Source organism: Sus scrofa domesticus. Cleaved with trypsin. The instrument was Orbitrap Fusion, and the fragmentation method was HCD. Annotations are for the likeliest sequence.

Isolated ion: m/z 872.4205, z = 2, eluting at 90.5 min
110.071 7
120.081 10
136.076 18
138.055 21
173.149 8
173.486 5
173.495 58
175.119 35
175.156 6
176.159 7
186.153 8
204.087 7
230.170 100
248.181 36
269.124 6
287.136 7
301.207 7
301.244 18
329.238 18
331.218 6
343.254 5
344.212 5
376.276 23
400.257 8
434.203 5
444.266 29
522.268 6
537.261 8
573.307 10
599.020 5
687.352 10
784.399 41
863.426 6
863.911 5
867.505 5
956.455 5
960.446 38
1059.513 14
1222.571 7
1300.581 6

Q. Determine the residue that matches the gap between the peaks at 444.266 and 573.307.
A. Difference 129.041, in line with glutamate (E) (residue mass 129.043).

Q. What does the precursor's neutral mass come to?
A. From (m/z − 1.00728) × 2 we get 1742.826 Da.

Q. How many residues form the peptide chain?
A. The peptide is 13 residues long.

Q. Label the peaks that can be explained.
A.
y1 +R 175.119
y4 +AFE 522.268
y6 +VY 784.399
y8 +GD 956.455
y11 +ENT 1300.581
b1 +(+229.16)-V 329.238
b2 +D 444.266
b3 +E 573.307
b4 +N 687.352
b7 +TGD 960.446
b8 +V 1059.513
b9 +Y 1222.571
y2-NH3 287.136
y3-NH3 434.203
a1 301.244
p-NH3^2+ 863.911
immonium F 120.081
immonium Y 136.076
whole tag 230.170

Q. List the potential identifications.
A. (+229.16)-VDENTGDVYAFER
How sure: very strong

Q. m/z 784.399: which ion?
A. The ion observed at m/z 784.399 is y6. It represents the last 6 residues (VYAFER), charge 1+.